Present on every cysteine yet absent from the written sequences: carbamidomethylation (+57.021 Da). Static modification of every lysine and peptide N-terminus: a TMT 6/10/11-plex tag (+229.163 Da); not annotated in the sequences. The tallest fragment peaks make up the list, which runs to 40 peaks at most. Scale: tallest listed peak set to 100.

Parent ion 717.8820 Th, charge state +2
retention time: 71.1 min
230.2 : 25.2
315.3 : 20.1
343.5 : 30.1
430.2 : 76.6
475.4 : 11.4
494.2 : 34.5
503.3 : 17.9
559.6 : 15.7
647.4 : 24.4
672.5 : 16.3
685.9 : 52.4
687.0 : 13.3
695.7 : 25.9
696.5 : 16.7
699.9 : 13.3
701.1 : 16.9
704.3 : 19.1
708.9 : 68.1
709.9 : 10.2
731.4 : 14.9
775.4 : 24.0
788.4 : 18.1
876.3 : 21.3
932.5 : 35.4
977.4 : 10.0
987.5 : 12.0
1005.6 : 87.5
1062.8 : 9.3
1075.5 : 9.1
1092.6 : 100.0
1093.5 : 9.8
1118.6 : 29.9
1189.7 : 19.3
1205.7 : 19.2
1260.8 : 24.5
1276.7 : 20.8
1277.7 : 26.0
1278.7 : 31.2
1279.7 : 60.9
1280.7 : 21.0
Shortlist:
1) LCGSGATELAAR (0.99)
PTMs: only the fixed ones
Formula: C56[13C]4H104N17[15N]O20S
Error: -0.4 ppm
Matched intensity: 62%
Bond coverage: 10 of 11
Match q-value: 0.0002
Protein: Vegetative incompatibility protein HET-E-1 (PAPYR_5770, A0ABQ8UKT9)
Location: 700-711
Organism: Paratrimastix pyriformis
Fragment assignments: {"a1": 315.3, "b1": 343.5, "y4": 430.2, "a2": 475.4, "b2": 503.3, "y5": 559.6, "b4": 647.4, "b5": 704.3, "precursor-18^2": 708.9, "y7": 731.4, "b6": 775.4, "y8": 788.4, "b7": 876.3, "y10": 932.5, "b8-18": 987.5, "b8": 1005.6, "y11-17": 1075.5, "y11": 1092.6, "y11 iso1": 1093.5, "b9": 1118.6, "b10": 1189.7, "b11": 1260.8}

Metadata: Organism of origin: Paratrimastix pyriformis. Recorded for this sample: material: cells; tmt channels: differential centrifugation subcellular fractions (LOPIT). Enzymatic digestion was performed using trypsin. Fragmentation was carried out by CID, with Orbitrap Fusion as the instrument. MS2 resolution: low (0.5 m/z tolerance).